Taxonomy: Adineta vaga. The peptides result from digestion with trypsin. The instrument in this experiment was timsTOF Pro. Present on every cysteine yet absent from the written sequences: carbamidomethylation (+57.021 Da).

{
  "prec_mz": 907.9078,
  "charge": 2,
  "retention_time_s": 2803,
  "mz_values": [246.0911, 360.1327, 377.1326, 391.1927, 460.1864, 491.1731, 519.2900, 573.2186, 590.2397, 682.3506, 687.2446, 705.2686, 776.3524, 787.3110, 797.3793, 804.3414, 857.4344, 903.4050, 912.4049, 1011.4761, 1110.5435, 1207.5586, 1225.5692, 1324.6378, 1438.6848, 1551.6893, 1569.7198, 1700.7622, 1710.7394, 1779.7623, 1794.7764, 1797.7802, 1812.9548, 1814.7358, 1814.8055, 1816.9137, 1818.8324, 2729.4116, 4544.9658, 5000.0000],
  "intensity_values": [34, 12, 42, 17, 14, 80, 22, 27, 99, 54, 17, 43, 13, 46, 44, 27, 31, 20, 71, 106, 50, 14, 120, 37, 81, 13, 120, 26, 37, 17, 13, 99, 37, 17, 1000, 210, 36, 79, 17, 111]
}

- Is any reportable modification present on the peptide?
  No, nothing to report.

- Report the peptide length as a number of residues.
  Number of residues: 15.

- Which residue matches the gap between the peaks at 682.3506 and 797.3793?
  The gap amounts to 115.0287; the matching residue is aspartate (D) at residue mass 115.0269.

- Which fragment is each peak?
  1814.81 -> parent, 1569.72 -> y13, 1225.57 -> y10, 1011.48 -> y8, 590.24 -> b5, 1438.68 -> y12, 491.17 -> b4, 912.40 -> y7, 682.35 -> y5, 1110.54 -> y9, 787.31 -> b7-NH3, 797.38 -> y6, 705.27 -> b6, 377.13 -> b3, 1324.64 -> y11, 246.09 -> b2, 573.22 -> b5-NH3, 804.34 -> b7, 1700.76 -> y14, 519.29 -> y4, 903.41 -> b8, 391.19 -> y3, 460.19 -> int. MNVD, 1207.56 -> y10-H2O, 776.35 -> y13-H2O(2+)

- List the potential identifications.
  NMMNVDVVDDYKSER (confident)